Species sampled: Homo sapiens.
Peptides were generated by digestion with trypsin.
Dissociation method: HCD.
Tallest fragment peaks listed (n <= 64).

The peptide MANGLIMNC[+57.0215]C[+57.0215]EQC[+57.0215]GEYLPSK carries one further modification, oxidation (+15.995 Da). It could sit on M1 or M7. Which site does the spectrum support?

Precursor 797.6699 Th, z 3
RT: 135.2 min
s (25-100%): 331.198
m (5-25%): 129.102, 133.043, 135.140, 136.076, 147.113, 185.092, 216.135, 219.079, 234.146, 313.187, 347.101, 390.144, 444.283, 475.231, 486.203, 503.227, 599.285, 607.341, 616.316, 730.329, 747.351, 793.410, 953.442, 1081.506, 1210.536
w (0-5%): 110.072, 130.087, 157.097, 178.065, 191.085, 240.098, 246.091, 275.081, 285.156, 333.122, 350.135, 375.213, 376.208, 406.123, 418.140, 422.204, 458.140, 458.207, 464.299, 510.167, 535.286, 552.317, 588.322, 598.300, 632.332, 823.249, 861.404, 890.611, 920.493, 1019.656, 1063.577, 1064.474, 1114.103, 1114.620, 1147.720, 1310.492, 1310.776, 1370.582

With the modification at M1, the peptide reads M[+15.9949]ANGLIMNC[+57.0215]C[+57.0215]EQC[+57.0215]GEYLPSK. For b2+ at 219.079, b5+ at 503.227 and b6+ at 616.316, M1 gives a match and placement on M7 gives none.

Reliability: 0.99
Ion assignments:
* 331.20 = y3+
* 234.15 = y2+
* 616.32 = b6+
* 136.08 = imm. Y
* 444.28 = y4+
* 503.23 = b5+
* 147.11 = y1+
* 953.44 = y8+
* 133.04 = imm. C(cam)
* 793.41 = y7+
* 347.10 = int(C[+57.0215]GE)
* 607.34 = y5+
* 129.10 = y1-H2O+
* 313.19 = y3-H2O+
* 475.23 = a5+
* 599.29 = b6-NH3+
* 219.08 = b2+
* 390.14 = b4+
* 486.20 = b5-NH3+
* 216.14 = y2-H2O+
* 747.35 = b7+
* 730.33 = b7-NH3+
* 1210.54 = y10+
* 185.09 = int(PS)
* 1081.51 = y9+
* 552.32 = b6-CH4SO+
* 275.08 = int(NC[+57.0215])
* 1370.58 = y11+
* 1064.47 = y9-NH3+
* 130.09 = y1-NH3+
* 246.09 = int(MN)
* 588.32 = a6+
* 510.17 = int(C[+57.0215]GEY)
* 418.14 = int(C[+57.0215]EQ)
* 333.12 = b3+
* 350.14 = int(GEY)
* 406.12 = int(MNC[+57.0215])
* 191.09 = a2+
* 285.16 = int(NGL)
* 1310.49 = b11+
* 598.30 = b6-H2O+
* 157.10 = y3-H2O++
* 861.40 = b8+